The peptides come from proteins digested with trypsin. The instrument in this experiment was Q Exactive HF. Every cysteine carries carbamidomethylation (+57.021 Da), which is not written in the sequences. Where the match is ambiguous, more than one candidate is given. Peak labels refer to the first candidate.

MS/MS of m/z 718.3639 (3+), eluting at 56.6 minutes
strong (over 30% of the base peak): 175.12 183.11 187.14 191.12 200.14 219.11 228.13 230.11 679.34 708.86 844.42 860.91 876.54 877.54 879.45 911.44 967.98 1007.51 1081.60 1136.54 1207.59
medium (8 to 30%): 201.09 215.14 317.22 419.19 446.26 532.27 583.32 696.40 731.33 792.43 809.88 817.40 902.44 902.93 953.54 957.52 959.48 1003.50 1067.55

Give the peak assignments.
| m/z | ion |
|---|---|
| 317.22 | y3 |
| 446.26 | y4 |
| 583.32 | y5 |
| 696.40 | y6 |
| 1067.55 | y9 |
| 817.40 | y14++ |
| 860.91 | y15++ |
| 911.44 | y16++ |
| 967.98 | y17++ |
| 1003.50 | y18++ |
| 219.11 | b2 |
| 902.44 | y16-H2O++ |
| 902.93 | y16-NH3++ |
| 959.48 | y17-NH3++ |
| 191.12 | a2 |

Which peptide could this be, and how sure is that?
FALTSNSDHINQELHELGK - 0.90
Further peaks fit a co-eluting peptide: SSNKDQALLIGAGVTLHEAVK, charge 3, m/z 717.73; its peaks: b7 731.33, b8 844.42, y9 953.54, y11 1081.60